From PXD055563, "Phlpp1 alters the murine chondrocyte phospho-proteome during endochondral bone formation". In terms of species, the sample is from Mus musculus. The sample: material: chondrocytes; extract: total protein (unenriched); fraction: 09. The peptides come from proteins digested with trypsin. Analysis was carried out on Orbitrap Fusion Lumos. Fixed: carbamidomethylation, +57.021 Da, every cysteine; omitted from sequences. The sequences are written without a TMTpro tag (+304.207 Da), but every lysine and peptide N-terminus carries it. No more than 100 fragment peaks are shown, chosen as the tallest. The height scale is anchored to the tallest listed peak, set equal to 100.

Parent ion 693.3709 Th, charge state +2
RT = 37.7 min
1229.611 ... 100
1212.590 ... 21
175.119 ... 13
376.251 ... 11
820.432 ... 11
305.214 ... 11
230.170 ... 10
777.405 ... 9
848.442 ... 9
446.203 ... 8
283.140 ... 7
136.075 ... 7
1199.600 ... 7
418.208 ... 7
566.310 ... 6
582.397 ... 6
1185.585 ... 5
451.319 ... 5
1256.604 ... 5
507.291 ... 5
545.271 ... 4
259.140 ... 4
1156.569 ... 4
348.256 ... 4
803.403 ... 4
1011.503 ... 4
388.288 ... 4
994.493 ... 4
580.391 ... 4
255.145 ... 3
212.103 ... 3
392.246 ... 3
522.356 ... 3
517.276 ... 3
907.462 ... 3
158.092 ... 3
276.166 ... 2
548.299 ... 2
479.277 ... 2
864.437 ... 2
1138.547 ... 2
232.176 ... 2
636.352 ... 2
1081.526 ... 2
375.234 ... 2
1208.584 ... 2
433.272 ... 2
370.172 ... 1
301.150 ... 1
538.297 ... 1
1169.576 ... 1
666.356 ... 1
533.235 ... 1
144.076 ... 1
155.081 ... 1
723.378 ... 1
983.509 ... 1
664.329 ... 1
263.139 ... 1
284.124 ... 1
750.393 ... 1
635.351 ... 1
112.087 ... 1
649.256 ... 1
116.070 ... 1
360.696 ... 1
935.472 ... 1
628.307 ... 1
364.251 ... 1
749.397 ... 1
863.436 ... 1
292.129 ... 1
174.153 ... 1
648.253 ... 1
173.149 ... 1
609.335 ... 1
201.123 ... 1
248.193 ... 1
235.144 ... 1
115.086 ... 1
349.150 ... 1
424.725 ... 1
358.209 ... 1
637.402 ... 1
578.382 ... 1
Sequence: SSSPGGAYVTR
Chance of being right: 99%
Modified residues: only the fixed ones
Chemical formula: C53[13C]7H97N15[15N]2O20
Precursor error: +0.1 ppm
Matched intensity: 35%
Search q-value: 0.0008
Protein: Vimentin (Vim, P20152)
Taxon: Mus musculus
Termini: one end was not made by the enzyme
Order taken from the database: none
Annotation: imm. R-NH3 = 112.087, imm. Y = 136.075, y(1)-NH3 = 158.092, y(1) = 175.119, int. PGG = 212.103, y(2)-NH3 = 259.140, y(2) = 276.166, int. PGGA = 283.140, int. GAY = 292.129, tag ion = 305.214, int. GGAY = 349.150, y(3)-NH3 = 358.209, a(1) = 364.251, y(3) = 375.234, b(1) = 392.246, int. PGGAY = 446.203, b(2) = 479.277, y(4) = 538.297, int. PGGAYV = 545.271, b(3)-H2O = 548.299, b(3) = 566.310, y(5) = 609.335, y(6) = 666.356, y(7) = 723.378, b(6) = 777.405, y(8)-NH3 = 803.403, y(8) = 820.432, b(7) = 848.442, y(9) = 907.462, a(8) = 983.509, y(10) = 994.493, b(8) = 1011.503